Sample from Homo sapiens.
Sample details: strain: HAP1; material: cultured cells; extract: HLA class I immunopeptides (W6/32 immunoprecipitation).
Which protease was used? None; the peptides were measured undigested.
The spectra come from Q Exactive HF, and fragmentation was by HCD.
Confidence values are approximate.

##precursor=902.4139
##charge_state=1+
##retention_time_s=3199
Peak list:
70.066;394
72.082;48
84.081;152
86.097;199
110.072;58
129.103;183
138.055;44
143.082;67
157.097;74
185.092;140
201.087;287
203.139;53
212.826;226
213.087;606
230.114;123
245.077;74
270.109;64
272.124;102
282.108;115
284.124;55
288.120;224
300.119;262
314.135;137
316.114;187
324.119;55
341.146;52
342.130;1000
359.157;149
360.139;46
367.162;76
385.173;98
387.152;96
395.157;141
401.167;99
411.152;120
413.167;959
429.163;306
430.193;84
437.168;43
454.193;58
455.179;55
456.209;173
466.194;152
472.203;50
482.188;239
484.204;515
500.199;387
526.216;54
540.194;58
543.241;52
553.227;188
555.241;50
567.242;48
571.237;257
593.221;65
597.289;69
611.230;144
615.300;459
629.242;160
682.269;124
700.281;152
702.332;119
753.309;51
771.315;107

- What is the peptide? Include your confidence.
  AESPDEAAL (prob. 0.99)

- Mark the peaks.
  - 70.066: P immonium
- 86.097: L/I immonium
- 201.087: b2+
- 203.139: y2+
- 272.124: EAA internal
- 282.108: SPD-H2O internal
- 288.120: b3+
- 300.119: SPD internal
- 314.135: ESP internal
- 316.114: DEA internal
- 324.119: PDE-H2O internal
- 342.130: PDE internal
- 367.162: b4-H2O+
- 385.173: b4+
- 387.152: DEAA internal
- 413.167: PDEA internal
- 429.163: ESPD internal
- 472.203: a5+
- 482.188: b5-H2O+
- 484.204: PDEAA internal
- 500.199: b5+
- 597.289: y6-H2O+
- 611.230: b6-H2O+
- 615.300: y6+
- 629.242: b6+
- 682.269: b7-H2O+
- 700.281: b7+
- 702.332: y7+
- 753.309: b8-H2O+
- 771.315: b8+

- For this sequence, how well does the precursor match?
  Since the calculated m/z is 902.4102, the error works out to +4.1 ppm.